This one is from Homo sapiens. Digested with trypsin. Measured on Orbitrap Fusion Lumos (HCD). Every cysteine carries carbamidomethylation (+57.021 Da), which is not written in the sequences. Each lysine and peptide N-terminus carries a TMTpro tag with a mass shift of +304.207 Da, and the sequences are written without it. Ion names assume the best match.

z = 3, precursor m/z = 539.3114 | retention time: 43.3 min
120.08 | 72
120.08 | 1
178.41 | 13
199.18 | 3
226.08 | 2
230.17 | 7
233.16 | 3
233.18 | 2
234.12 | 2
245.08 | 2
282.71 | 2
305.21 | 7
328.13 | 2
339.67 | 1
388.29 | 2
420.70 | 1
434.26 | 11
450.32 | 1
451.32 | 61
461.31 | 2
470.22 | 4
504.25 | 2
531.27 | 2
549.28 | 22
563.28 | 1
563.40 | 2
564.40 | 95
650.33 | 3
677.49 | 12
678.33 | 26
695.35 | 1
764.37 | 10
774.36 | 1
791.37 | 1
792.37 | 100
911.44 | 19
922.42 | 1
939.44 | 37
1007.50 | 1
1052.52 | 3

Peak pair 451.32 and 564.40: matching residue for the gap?
Observed 113.08, residue mass 113.08, matched to leucine or isoleucine (L/I).

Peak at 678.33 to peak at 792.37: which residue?
A difference of 114.04 is observed; it matches asparagine (N), residue mass 114.04.

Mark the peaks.
451.32 y1
564.40 y2
282.71 y2(2+)
677.49 y3
434.26 b1
549.28 b2
678.33 b3
792.37 b4
939.44 b5
1052.52 b6
531.27 b2-H2O
774.36 b4-H2O
650.33 a3
764.37 a4
911.44 a5
245.08 internal DE
120.08 imm(F)
305.21 tag ion

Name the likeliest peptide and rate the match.
1) EDENFILK 99%

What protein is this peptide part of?
Peptidyl-prolyl cis-trans isomerase A (PPIA, P62937), residues 84 to 91.

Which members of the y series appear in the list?
y1, y2 and y3.

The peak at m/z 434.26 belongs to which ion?
Peak at m/z 434.26, assigned b1: the first residue (E), charge 1+.